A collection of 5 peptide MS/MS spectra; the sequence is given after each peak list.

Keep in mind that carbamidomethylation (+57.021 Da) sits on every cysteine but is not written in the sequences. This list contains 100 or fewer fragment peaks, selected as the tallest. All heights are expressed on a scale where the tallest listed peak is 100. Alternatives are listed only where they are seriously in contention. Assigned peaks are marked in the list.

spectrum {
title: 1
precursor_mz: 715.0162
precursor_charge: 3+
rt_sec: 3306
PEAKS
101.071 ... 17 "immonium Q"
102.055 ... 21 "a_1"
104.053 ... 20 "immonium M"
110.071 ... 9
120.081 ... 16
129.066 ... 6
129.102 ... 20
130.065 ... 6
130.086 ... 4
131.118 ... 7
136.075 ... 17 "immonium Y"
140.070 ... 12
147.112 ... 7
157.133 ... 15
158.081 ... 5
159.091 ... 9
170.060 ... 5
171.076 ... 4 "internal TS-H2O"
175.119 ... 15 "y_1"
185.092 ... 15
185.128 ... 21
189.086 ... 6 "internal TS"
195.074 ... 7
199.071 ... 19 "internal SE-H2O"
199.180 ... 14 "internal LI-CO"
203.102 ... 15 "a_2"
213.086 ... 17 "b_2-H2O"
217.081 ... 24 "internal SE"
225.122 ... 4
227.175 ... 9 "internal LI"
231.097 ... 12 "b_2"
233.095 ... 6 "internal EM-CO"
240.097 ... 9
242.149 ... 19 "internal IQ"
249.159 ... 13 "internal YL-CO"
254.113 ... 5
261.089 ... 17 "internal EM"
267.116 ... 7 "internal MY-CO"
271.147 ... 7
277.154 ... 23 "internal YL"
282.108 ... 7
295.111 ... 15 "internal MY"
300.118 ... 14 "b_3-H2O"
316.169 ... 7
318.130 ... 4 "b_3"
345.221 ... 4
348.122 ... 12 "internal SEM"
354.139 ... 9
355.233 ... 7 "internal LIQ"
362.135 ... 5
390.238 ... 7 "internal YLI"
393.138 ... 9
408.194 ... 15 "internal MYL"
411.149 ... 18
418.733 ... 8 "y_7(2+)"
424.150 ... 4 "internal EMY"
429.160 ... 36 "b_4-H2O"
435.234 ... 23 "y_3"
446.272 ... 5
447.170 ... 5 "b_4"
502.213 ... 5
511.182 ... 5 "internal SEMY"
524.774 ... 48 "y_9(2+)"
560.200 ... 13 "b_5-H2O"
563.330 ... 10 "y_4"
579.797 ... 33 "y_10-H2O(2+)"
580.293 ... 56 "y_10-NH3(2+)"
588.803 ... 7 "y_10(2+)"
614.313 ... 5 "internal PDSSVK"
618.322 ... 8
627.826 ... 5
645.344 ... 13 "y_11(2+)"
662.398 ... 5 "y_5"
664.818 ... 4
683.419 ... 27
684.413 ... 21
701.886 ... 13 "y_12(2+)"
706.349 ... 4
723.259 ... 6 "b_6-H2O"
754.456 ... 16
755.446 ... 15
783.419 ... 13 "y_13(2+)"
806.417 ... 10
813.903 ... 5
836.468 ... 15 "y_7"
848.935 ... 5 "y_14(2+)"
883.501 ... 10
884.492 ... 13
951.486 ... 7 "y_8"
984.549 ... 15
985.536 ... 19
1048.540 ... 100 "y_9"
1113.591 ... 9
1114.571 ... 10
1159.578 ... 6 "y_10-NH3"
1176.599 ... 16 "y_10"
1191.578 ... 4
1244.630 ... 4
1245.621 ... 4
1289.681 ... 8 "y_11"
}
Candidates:
* ETSEMYLIQPDSSVKPYR	99%
Modified residues: none | Error: -1.7 ppm | Explained intensity: 64%

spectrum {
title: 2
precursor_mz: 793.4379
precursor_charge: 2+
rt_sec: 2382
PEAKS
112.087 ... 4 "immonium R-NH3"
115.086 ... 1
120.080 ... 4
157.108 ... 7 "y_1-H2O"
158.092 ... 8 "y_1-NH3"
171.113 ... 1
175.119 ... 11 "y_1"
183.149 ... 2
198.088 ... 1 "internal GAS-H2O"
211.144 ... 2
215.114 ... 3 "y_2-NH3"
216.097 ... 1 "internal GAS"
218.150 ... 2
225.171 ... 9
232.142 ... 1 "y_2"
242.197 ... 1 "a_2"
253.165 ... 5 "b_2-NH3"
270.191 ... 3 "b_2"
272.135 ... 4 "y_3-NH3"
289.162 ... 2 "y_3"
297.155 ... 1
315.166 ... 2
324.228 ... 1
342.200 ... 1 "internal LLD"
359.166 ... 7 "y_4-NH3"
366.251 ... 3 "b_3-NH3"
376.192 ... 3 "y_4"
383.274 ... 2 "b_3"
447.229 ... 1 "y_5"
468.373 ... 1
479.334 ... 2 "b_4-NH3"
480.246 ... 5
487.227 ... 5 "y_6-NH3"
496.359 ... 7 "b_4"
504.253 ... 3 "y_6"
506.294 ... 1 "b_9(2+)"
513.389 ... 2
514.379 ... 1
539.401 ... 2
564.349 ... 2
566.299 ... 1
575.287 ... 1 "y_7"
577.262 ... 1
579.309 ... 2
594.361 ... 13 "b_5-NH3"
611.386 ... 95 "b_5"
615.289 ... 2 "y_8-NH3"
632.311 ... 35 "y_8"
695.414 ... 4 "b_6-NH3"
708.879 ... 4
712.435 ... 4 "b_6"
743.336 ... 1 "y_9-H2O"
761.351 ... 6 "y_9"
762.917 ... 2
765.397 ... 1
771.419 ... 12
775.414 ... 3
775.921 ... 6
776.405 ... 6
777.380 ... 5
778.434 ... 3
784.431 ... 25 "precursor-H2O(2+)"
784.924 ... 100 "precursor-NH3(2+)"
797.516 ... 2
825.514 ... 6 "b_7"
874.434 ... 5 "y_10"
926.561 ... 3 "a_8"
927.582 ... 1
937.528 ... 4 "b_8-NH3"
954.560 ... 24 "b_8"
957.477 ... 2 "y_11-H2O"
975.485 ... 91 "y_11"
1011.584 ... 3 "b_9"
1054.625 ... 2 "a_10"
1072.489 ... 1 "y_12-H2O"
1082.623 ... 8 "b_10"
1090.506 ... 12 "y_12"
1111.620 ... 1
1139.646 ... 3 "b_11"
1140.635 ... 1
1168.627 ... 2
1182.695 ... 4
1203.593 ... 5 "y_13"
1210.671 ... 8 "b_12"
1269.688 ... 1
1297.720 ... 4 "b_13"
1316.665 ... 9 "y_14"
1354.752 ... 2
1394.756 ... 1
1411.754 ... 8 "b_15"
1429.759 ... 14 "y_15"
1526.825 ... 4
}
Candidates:
* RILLDTIEGAGASGGR	99%
Modified residues: none | Error: +1.8 ppm | Explained intensity: 85%

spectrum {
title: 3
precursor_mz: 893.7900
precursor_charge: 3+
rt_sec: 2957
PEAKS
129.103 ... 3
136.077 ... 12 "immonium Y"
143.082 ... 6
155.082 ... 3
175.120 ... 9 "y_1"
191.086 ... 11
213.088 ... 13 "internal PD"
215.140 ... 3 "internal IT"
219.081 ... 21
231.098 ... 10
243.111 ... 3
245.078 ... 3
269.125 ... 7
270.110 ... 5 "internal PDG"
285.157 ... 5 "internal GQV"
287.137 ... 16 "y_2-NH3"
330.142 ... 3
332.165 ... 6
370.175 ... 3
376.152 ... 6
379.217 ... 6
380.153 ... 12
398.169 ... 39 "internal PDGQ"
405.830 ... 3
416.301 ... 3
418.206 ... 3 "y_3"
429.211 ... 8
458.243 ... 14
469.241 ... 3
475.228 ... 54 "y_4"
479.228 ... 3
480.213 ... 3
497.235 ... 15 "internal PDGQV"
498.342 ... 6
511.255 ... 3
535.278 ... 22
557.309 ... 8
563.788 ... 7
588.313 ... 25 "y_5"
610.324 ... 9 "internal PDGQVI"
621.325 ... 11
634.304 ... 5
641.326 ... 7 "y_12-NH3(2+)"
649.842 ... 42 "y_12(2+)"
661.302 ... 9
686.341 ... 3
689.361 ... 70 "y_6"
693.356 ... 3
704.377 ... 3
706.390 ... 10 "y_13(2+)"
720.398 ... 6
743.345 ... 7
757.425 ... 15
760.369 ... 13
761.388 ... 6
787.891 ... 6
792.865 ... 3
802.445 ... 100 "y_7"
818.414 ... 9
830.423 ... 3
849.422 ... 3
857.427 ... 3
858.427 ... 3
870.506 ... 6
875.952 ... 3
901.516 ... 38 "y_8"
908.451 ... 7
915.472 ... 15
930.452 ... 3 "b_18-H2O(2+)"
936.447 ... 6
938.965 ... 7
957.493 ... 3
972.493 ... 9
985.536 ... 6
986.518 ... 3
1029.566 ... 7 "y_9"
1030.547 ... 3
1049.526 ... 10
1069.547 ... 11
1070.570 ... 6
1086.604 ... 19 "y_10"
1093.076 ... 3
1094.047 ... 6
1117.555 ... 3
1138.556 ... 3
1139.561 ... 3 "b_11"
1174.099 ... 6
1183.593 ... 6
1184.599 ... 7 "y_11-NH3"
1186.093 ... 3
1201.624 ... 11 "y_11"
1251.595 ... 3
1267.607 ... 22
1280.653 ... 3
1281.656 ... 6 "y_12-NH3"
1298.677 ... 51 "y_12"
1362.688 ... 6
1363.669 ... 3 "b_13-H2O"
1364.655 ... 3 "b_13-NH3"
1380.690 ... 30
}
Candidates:
* VASSSSLEKSYELPDGQVITIGNER	99%
Modified residues: none | Error: +3.1 ppm | Explained intensity: 55%

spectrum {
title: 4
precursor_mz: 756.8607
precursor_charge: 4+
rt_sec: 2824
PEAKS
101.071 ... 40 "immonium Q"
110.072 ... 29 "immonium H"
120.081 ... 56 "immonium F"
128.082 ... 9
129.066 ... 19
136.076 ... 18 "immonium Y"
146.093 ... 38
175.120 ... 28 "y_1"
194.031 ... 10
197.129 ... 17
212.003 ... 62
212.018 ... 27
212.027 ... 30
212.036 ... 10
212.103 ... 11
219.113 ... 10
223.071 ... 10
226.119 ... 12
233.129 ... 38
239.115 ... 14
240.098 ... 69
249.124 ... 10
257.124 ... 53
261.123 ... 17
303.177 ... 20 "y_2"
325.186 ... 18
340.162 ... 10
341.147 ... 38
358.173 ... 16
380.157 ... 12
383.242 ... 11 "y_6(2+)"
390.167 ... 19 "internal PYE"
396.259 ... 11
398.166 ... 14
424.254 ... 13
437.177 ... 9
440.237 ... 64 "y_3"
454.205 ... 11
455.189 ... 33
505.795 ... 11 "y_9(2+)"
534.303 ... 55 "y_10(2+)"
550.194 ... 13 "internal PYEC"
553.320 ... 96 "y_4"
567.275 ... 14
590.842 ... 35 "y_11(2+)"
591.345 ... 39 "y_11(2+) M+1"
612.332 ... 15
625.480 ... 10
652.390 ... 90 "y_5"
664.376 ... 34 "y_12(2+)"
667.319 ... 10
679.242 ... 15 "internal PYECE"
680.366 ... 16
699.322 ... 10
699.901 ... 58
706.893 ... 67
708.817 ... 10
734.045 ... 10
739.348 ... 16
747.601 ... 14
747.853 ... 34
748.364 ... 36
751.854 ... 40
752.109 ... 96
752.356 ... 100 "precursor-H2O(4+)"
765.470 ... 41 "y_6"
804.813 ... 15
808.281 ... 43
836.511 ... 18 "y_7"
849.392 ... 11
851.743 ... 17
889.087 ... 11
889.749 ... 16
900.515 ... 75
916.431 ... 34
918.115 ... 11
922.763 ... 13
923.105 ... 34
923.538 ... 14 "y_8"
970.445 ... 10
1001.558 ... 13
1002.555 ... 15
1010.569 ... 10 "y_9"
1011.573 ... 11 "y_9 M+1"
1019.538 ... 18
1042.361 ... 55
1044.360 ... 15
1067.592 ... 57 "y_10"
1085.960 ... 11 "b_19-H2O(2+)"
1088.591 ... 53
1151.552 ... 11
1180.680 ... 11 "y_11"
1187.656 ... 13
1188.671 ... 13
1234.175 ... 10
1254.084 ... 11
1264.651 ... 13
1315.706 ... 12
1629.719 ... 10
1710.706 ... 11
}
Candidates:
* (+42.01)-TGEKPYECEDCGKTFIGSSALVIHQR	90%
Modified residues: acetylation on the N-terminus | Error: +0.7 ppm | Explained intensity: 36%

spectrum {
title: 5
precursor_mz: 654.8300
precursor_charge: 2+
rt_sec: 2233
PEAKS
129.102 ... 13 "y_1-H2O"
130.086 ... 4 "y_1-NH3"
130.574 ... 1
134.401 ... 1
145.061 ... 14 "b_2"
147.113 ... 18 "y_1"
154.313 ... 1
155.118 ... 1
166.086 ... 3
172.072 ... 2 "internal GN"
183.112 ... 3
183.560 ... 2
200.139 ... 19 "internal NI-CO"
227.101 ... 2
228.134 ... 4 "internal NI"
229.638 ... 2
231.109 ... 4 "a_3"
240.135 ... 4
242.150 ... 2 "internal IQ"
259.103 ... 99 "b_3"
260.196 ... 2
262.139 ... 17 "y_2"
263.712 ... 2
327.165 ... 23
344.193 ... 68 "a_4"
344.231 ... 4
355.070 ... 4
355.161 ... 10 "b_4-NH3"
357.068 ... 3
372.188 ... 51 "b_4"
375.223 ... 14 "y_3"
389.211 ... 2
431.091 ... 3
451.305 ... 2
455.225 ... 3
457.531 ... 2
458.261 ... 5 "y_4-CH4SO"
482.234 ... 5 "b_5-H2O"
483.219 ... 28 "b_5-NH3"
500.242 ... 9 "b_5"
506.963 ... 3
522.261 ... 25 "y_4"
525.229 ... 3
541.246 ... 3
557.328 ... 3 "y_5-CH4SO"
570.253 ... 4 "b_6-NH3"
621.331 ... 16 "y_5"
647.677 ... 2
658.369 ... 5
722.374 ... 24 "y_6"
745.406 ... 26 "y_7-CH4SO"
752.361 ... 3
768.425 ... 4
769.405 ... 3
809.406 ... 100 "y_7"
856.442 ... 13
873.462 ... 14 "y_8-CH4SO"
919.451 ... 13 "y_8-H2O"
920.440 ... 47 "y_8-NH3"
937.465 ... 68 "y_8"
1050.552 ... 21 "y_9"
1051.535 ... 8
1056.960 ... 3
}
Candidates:
* SGNIQSTVM(+15.99)LDK	90%
Modified residues: oxidation on M9 | Error: +4.8 ppm | Explained intensity: 86%

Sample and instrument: Organism of origin: Homo sapiens. Fragmentation technique: HCD.